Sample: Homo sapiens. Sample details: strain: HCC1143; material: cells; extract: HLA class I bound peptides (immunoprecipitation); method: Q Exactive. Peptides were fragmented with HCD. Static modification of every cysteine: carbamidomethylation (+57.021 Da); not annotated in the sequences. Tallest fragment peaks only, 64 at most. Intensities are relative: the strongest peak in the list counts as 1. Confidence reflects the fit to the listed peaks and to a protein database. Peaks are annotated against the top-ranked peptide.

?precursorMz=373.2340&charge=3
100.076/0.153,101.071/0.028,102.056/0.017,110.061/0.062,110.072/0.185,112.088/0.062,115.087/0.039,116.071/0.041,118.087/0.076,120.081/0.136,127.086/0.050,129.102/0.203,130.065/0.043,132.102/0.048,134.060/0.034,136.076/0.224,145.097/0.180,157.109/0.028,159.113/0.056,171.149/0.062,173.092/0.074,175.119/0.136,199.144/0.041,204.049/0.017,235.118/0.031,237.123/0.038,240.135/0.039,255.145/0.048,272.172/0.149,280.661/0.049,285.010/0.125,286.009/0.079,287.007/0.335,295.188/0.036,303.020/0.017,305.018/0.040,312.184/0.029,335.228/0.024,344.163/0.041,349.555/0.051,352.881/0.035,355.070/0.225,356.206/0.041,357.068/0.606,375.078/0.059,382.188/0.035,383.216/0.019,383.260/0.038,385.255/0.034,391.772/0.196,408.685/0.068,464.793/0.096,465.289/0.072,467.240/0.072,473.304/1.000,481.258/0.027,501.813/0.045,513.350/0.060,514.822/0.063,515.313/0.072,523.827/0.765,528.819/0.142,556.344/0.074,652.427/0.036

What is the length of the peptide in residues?
Peptide length = 9 residues.

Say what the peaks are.
y1 +R (175.119); y2 +P (272.172); y3 +I (385.255); y4 +K (513.350); y5^2+ +R (335.228); y6^2+ +L (391.772); y7^2+ +Y (473.304); y8^2+ +T (523.827); y8^3+ (349.555); b2 +AT (173.092); y1-18 (157.109); y2-17 (255.145); y5-17 (652.427); y6-17^2+ (383.260); y7-17^2+ (464.793); y8-18^2+ (514.822); y8-17^2+ (515.313); a2 (145.097); imm R-17 (112.088); imm Y (136.076)

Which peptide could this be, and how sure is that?
ATYLRKIPR
Confidence: secure, 99%